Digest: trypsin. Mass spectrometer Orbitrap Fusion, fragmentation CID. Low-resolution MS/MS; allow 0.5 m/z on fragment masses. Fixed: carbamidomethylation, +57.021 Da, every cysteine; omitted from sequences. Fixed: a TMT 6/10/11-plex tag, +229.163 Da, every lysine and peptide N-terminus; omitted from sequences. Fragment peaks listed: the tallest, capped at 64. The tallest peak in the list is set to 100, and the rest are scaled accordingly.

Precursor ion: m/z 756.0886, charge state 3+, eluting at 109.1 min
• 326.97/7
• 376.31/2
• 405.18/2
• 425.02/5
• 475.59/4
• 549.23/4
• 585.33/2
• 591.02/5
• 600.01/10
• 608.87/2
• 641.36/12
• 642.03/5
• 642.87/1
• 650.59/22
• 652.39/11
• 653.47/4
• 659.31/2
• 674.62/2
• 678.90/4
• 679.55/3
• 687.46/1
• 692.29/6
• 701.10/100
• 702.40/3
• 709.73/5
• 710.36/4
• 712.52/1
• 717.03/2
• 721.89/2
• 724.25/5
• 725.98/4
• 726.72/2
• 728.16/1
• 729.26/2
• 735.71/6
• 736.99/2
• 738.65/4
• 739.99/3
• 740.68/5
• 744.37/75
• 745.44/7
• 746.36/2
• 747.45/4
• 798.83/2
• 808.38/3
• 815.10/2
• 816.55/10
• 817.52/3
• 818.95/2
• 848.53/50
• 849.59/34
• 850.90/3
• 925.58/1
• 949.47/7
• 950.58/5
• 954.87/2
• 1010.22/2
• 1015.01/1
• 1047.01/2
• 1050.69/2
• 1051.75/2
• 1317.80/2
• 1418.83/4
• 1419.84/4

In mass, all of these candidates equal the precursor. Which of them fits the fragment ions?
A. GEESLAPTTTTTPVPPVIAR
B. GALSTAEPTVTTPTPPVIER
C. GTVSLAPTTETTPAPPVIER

A fits best. Matches (b and y ions) = 15 for A, 3 for B and 2 for C.

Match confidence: very high
Assigned peaks:
600.01  b10-H2O^2
650.59  b11-H2O^2
652.39  y6
653.47  y6 M+1
659.31  b11^2
701.10  b12-H2O^2
725.98  y14^2
816.55  b6
817.52  b6 M+1
848.53  y8
849.59  y8 M+1
949.47  y9
950.58  y9 M+1
1050.69  y10
1051.75  y10 M+1
1418.83  b12
1419.84  b12 M+1